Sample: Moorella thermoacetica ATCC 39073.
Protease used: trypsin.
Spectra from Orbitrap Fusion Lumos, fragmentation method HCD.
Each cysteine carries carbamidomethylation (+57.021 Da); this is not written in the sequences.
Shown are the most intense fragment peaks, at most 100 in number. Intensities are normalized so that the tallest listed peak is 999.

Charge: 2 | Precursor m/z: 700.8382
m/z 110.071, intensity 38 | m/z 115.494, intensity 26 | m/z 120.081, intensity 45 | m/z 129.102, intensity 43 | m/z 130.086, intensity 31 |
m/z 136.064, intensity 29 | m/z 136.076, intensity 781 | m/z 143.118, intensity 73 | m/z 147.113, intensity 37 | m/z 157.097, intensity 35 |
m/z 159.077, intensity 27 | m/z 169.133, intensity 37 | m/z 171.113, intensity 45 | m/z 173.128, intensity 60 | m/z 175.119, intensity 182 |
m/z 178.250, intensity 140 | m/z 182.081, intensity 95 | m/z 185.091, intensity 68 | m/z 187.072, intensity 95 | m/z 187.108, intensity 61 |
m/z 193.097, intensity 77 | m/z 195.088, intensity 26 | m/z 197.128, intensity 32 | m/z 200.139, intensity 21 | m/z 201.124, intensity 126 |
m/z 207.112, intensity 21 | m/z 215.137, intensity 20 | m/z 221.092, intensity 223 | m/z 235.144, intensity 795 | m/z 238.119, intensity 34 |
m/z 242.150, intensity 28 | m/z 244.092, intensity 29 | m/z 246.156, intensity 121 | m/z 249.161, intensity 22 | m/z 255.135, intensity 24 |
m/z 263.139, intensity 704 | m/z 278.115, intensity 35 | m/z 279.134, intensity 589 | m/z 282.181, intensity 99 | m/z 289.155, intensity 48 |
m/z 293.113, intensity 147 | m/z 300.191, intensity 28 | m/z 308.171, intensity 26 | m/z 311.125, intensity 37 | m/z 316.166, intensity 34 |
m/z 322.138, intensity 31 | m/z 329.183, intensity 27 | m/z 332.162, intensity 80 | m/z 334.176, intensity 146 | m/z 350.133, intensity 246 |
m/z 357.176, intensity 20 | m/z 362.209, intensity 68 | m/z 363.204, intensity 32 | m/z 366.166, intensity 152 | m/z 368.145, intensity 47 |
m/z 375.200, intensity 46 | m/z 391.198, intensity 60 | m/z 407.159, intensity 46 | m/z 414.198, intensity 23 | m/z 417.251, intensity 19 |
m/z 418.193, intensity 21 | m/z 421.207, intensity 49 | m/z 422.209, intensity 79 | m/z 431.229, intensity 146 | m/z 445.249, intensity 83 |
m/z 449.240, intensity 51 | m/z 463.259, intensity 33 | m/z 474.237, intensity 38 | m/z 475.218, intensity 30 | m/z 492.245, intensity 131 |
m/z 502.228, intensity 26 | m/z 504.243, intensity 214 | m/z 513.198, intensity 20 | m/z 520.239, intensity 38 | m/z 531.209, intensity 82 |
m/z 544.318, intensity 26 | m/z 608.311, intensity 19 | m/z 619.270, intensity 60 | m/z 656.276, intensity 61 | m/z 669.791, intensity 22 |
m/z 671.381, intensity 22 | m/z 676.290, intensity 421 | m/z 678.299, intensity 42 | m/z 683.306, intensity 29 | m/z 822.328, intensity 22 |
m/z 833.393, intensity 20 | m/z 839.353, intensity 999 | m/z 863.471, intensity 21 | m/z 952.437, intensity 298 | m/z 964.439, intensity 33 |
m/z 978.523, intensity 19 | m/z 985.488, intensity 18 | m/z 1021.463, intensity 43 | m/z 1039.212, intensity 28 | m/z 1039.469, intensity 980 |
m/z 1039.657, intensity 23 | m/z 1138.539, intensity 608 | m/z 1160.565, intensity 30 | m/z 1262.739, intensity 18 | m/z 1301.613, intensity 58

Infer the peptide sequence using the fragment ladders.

Given a precursor m/z of 700.8382 and a charge of 2+, the neutral mass equals 1399.662 Da.

y ions read from the C-terminal end; the starting point is water plus a proton (19.018):
y1 175.119: +156.101 = R
y2 246.156: +71.037 = A
y3 375.200: +129.044 = E
y4 504.243: +129.043 = E
y5 619.270: +115.027 = D
y6 676.290: +57.020 = G
y7 839.353: +163.063 = Y
y8 952.437: +113.084 = L/I
y9 1039.469: +87.032 = S
y10 1138.539: +99.070 = V
y11 1301.613: +163.074 = Y
From: last y ion; to: whole peptide (MH+); difference: 99.06 = V

b series read N-terminus first; origin at a proton (1.007):
b2 263.139: +262.132 = a gap consistent with V + Y
b3 362.209: +99.070 = V
b4 449.240: +87.031 = S

We match the spectrum to VYVSIYGDEEAR, calculated mass 1399.662 Da. The ladders do not distinguish L from I.

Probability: 0.99
Fragment matches: 136.076 is Y immonium, 173.128 is internal-SI-CO, 175.119 is y1, 187.108 is internal-VS, 193.097 is internal-YG-CO, 201.124 is internal-SI, 221.092 is internal-YG, 235.144 is a2, 246.156 is y2, 263.139 is b2, 282.181 is internal-VSI-H2O, 300.191 is internal-VSI, 334.176 is internal-IYG, 362.209 is b3, 375.200 is y3, 421.207 is internal-SIYG, 431.229 is b4-H2O, 449.240 is b4, 463.259 is internal-YVSI, 504.243 is y4, 520.239 is y9 2+, 544.318 is b5-H2O, 619.270 is y5, 676.290 is y6, 822.328 is y7-NH3, 839.353 is y7, 952.437 is y8, 1021.463 is y9-H2O, 1039.469 is y9, 1138.539 is y10, 1301.613 is y11